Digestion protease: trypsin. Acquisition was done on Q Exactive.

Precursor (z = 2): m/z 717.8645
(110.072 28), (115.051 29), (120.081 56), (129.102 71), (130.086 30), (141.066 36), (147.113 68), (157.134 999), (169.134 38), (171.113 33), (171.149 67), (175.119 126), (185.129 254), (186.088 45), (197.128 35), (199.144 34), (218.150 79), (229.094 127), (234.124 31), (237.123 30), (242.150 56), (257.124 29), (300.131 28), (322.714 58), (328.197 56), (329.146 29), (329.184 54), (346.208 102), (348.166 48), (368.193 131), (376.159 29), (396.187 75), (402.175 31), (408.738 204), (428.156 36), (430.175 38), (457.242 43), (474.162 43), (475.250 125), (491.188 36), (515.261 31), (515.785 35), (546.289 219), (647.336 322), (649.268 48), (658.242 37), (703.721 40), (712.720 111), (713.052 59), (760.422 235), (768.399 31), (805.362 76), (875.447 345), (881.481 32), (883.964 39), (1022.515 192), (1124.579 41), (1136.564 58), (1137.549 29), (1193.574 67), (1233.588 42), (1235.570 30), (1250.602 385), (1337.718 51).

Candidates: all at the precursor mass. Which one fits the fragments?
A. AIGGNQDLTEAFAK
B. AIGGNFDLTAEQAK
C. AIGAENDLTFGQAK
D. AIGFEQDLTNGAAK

Option B. For the b and y ions, the match counts are 8 for A, 14 for B, 7 for C and 7 for D.

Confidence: very high, 99%
Marked peaks: 147.11 (y1), 218.15 (y2), 346.21 (y3), 475.25 (y4), 546.29 (y5), 647.34 (y6), 760.42 (y7), 875.45 (y8), 1022.52 (y9), 1136.56 (y10), 1193.57 (y11), 1250.60 (y12), 185.13 (b2), 242.15 (b3), 129.10 (y1-H2O), 130.09 (y1-NH3), 328.20 (y3-H2O), 329.18 (y3-NH3), 457.24 (y4-H2O), 396.19 (b5-NH3), 157.13 (a2), 115.05 (GG internal), 171.11 (IG internal), 229.09 (GGN internal), 329.15 (AEQ internal), 376.16 (GGNF internal), 120.08 (immonium F)